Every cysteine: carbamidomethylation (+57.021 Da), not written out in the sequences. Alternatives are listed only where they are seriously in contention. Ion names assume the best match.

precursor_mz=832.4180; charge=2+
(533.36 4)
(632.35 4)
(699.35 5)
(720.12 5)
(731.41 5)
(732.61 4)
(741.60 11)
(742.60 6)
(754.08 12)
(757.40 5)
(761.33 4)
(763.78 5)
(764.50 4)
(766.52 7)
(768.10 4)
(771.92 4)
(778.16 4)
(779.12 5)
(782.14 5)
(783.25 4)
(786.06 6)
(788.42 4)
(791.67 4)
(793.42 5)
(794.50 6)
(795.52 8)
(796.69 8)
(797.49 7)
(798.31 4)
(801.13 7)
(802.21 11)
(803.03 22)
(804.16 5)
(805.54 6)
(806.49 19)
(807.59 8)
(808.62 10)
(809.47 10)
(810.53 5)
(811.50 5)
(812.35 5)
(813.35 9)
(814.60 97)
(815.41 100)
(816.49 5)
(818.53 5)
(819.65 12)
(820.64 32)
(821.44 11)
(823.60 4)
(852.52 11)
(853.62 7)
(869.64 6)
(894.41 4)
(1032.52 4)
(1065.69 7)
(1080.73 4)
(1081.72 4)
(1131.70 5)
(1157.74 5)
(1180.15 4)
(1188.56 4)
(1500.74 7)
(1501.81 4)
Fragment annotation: y5 = 533.36; y6 = 632.35; y7 = 795.52; y8 = 852.52; b6 = 699.35; b7 = 812.35; b9 = 1032.52; b10 = 1131.70; b11 = 1188.56; b7-H2O = 794.50; b14-NH3 = 1500.74; y8 13C = 853.62; b14-NH3 13C = 1501.81
First choice: (-17.03)-QMVELDIGYVGEVTK
Probability correct: 0.90
Modified residues: cyclisation to pyroglutamate on the N-terminus
Error: +2.4 ppm
Intensity explained: 12%
Taxon: Chlamydomonas reinhardtii
Precursor neutral mass: 1662.821 Da

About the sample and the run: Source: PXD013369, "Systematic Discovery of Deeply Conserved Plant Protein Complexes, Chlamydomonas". In terms of species, the sample is from Chlamydomonas reinhardtii. Recorded for this sample: run type: fraction series; strain: UTEX 2337 (cell wall-less); material: whole cells; extract: nuclear extract (CelLytic PN kit); method: size exclusion fractionation (BioSep-SEC-s4000), Orbitrap Fusion; fraction: 27. Protein cleavage by trypsin. The fragment scans are low resolution (about ±0.5 m/z).